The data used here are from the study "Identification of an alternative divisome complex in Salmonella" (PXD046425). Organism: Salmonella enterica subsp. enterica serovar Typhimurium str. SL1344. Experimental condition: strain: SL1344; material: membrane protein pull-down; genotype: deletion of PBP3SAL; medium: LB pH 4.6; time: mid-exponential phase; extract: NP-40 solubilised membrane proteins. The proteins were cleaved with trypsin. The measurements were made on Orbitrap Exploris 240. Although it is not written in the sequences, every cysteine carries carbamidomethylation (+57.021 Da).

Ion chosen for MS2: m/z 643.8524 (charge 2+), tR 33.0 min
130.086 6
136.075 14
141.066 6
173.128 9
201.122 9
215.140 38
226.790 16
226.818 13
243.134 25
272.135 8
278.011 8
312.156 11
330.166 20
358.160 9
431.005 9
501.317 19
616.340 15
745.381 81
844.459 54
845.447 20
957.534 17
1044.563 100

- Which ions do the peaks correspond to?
  501.317 y4 | 616.340 y5 | 745.381 y6 | 844.459 y7 | 957.534 y8 | 1044.563 y9 | 243.134 b2 | 330.166 b3 | 272.135 y2-NH3 | 312.156 b3-H2O | 215.140 a2 | 173.128 internal-SL-CO | 201.122 internal-SL | 358.160 internal-EDL

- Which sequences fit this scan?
  LESLVEDLVNR
Match probability: 99%

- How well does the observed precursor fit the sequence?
  The computed m/z is 643.8512; the error is therefore +1.9 ppm.

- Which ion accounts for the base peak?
  m/z 1044.563 is assigned as y9, that is, the last 9 residues (SLVEDLVNR), charge 1+.